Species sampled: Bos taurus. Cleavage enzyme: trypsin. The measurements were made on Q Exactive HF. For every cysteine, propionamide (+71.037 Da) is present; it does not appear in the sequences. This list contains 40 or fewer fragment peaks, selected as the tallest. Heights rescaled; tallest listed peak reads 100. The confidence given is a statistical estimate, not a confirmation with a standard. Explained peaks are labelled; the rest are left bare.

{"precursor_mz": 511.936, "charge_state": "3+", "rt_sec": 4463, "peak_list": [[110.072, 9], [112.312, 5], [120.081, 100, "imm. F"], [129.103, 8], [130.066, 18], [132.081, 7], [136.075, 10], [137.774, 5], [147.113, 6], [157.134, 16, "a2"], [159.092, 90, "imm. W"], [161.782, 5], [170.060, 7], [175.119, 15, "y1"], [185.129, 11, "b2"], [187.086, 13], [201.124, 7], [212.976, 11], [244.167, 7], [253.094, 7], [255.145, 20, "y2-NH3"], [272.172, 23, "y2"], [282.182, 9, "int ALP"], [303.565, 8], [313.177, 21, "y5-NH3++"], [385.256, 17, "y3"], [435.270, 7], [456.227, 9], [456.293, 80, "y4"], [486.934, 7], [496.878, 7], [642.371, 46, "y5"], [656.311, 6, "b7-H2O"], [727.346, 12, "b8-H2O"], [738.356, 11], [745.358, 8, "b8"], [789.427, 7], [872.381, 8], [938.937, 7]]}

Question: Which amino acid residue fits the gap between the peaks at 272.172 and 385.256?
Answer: The gap comes to 113.084. The residue that fits is leucine or isoleucine (L/I), residue mass 113.084.

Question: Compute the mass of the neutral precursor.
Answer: The calculation (m/z − 1.00728) × 3 returns 1532.786 Da.

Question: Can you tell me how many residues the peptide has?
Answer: It has 14 residues.

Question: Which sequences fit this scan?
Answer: ALGM(ox)TPSAFWALPR [confident]